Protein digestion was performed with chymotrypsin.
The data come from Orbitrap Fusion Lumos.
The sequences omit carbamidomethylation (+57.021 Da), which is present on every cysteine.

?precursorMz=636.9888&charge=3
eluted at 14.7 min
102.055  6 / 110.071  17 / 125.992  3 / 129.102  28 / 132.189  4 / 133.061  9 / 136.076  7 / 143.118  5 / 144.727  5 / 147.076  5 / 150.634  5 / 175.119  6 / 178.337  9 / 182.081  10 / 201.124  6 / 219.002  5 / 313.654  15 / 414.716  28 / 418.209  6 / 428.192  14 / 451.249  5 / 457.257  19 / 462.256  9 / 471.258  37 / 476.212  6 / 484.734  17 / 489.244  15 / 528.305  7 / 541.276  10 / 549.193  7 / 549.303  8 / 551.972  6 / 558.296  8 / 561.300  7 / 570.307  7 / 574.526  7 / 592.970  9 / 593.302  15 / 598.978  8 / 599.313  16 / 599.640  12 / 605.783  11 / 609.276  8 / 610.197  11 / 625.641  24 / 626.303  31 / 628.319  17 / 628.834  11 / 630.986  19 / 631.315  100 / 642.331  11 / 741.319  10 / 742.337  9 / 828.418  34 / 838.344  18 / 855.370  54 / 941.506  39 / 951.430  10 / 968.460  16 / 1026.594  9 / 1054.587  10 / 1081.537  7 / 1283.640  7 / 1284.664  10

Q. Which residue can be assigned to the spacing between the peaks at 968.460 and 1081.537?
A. The two peaks differ by 113.077; this matches leucine or isoleucine (L/I), residue mass 113.084.

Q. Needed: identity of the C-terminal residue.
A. Asparagine, i.e. N.

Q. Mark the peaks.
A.
mz,ion
102.055,imm E
110.071,imm H
133.061,y1
313.654,y5^2
414.716,b7^2
418.209,y3
428.192,y7^2
462.256,b8-H2O^2
471.258,b8^2
476.212,y8-NH3^2
484.734,y8^2
489.244,y4
541.276,y9^2
605.783,y10^2
609.276,y5-NH3
626.303,y5
630.986,precursor-H2O^3
631.315,precursor-NH3^3
642.331,b11^2
741.319,y6
828.418,b7
838.344,y7-NH3
855.370,y7
941.506,b8
951.430,y8-NH3
968.460,y8
1026.594,a9
1054.587,b9
1081.537,y9
1283.640,b11

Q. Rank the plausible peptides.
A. KRTSPEELLNDHAREN (high, 99%)

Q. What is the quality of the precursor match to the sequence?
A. That is an error of -0.2 ppm, since the calculated m/z is 636.9889.

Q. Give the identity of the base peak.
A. You are looking at precursor-NH3^3 at m/z 631.315, which corresponds to the whole peptide after loss of ammonia.

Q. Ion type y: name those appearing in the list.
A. y1, y3, y4, y5, y6, y7, y8, y9 and y10.